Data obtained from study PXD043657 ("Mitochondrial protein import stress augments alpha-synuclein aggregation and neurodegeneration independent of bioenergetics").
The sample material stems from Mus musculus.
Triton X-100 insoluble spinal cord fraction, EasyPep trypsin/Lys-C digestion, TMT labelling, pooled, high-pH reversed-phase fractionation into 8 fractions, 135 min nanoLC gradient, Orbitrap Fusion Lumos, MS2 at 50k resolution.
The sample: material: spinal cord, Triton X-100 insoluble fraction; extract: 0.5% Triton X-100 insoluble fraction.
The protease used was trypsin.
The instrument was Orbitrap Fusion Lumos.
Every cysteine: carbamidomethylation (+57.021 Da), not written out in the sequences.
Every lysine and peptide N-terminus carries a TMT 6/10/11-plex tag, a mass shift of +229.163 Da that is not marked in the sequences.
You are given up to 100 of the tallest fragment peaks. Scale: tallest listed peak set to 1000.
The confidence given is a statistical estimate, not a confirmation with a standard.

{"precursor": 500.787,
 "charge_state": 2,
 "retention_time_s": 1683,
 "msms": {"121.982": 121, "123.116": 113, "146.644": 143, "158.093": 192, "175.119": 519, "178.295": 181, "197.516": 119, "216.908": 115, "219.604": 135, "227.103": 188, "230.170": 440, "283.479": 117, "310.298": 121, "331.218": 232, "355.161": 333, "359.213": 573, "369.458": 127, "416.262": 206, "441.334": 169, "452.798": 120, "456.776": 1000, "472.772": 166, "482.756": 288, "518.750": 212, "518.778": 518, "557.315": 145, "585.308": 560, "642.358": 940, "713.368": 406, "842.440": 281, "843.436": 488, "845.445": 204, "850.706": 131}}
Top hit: EPEALGR [possible]
Measured neutral mass: 999.559 Da
Fragment assignments: 642.358 -> y6, 359.213 -> b1, 585.308 -> b3, 175.119 -> y1, 230.170 -> intact tag, 331.218 -> a1, 416.262 -> y4, 158.093 -> y1-NH3, 557.315 -> a3